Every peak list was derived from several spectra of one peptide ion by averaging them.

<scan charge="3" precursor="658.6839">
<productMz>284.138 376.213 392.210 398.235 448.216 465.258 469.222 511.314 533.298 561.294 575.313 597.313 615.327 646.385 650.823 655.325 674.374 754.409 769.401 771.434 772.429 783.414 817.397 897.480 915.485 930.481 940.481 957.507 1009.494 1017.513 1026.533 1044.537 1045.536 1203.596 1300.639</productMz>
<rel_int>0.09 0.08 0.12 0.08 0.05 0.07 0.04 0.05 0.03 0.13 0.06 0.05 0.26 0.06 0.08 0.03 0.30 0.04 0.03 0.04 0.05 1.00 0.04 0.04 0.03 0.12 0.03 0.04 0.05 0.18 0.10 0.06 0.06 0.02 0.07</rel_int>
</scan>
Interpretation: LYVANLPWSFPAPEIEK
Chance of being right: 99%
Elemental formula: C96H140N20O25
Theoretical neutral mass: 1973.0299 Da
Explained intensity: 85%
Cleavages seen: 7 of 16
Assigned peaks:
m/z 615.327: y5
m/z 783.414: y7
m/z 392.210: y7^2
m/z 930.481: y8
m/z 1017.513: y9
m/z 1203.596: y10
m/z 1300.639: y11
m/z 650.823: y11^2
m/z 561.294: b5
m/z 674.374: b6
m/z 771.434: b7
m/z 957.507: b8
m/z 1044.537: b9
m/z 597.313: y5-H2O
m/z 754.409: b7-NH3
m/z 940.481: b8-NH3
m/z 1026.533: b9-H2O
m/z 533.298: a5
m/z 646.385: a6
m/z 284.138: int. PW
m/z 398.235: int. VANL
m/z 448.216: int. YVAN
m/z 469.222: int. PEIE
m/z 1045.536: b9 M+1

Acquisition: The sample analysed here came from Zea mays. Ion dissociation was performed by CID.